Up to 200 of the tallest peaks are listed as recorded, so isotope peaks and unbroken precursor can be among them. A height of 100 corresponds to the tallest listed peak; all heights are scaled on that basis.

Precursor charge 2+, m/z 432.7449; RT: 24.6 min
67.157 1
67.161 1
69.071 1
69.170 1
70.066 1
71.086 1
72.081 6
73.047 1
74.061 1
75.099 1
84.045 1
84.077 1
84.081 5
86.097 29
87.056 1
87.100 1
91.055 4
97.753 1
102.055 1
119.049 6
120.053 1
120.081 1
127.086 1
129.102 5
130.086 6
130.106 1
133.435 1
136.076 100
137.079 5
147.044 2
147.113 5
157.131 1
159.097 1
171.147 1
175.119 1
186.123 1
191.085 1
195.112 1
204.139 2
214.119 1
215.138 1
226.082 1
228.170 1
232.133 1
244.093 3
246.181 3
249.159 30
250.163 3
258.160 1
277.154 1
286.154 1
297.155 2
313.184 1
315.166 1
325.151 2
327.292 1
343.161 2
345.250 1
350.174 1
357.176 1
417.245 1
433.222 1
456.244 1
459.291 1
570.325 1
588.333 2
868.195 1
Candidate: YIENVVK, probability 0.90
Mods: none | Formula: C40H65N9O12 | Monoisotopic mass: 863.4753 Da | Mass error: -0.0 ppm | Matched intensity: 89% | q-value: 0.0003 | Protein: Aspartate ammonia-lyase (aspA, A0A0B6AE45) | Species: Priestia megaterium | Observed mass: 863.475 Da | Stretches of unproven order: Y1-I2
Fragment ions: {"147.113": "y1", "246.181": "y2", "345.250": "y3", "459.291": "y4", "588.333": "y5", "277.154": "b2", "129.102": "y1-H2O", "130.086": "y1-NH3", "228.170": "y2-H2O", "570.325": "y5-H2O", "286.154": "y5-NH3^2", "249.159": "a2", "186.123": "internal-NV-CO", "214.119": "internal-NV", "226.082": "internal-EN-H2O", "244.093": "internal-EN", "313.184": "internal-NVV", "325.151": "internal-ENV-H2O", "343.161": "internal-ENV", "357.176": "internal-IEN", "456.244": "internal-IENV", "72.081": "immonium V", "84.045": "immonium E-H2O", "84.081": "immonium K-NH3", "86.097": "immonium L/I", "87.056": "immonium N", "102.055": "immonium E", "136.076": "immonium Y", "87.100": "immonium L/I iso1", "130.106": "y1-H2O iso1", "137.079": "immonium Y iso1", "250.163": "a2 iso1"}

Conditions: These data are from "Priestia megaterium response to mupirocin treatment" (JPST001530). Source organism: Priestia megaterium NBRC 15308 = ATCC 14581. The sample: strain: NBRC 15308 (ATCC 14581). The sample was digested using trypsin. For these measurements the instrument was Q Exactive.